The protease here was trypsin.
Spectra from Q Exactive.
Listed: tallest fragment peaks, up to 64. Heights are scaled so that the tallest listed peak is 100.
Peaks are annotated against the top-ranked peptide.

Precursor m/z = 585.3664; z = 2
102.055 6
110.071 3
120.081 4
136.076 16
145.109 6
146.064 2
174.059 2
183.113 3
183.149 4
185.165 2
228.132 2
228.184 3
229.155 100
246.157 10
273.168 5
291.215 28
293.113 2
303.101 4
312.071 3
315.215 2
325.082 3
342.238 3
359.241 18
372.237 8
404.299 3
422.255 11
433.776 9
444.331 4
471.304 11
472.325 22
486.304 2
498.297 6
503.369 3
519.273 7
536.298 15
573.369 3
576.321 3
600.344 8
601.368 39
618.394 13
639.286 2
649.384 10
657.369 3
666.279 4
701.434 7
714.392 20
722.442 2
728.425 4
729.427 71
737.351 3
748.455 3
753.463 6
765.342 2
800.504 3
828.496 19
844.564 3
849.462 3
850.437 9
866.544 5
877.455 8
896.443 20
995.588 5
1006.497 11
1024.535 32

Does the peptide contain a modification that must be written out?
Yes, the peptide is modified: an iTRAQ 4-plex tag on the N-terminus.

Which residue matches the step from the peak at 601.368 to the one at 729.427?
The two peaks differ by 128.059; this matches glutamine (Q), residue mass 128.059.

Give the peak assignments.
229.16 -> y2 | 729.43 -> b5 | 601.37 -> b4 | 472.33 -> b3 | 828.50 -> b6 | 359.24 -> b2 | 246.16 -> b1 | 701.43 -> a5 | 102.06 -> imm E | 145.11 -> tag ion | 444.33 -> a3 | 800.50 -> a6 | 573.37 -> a4 | 342.24 -> y3 | 228.13 -> int QV

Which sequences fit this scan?
(itraq4)-TILEQVLPI 0.99

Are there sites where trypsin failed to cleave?
No site was missed.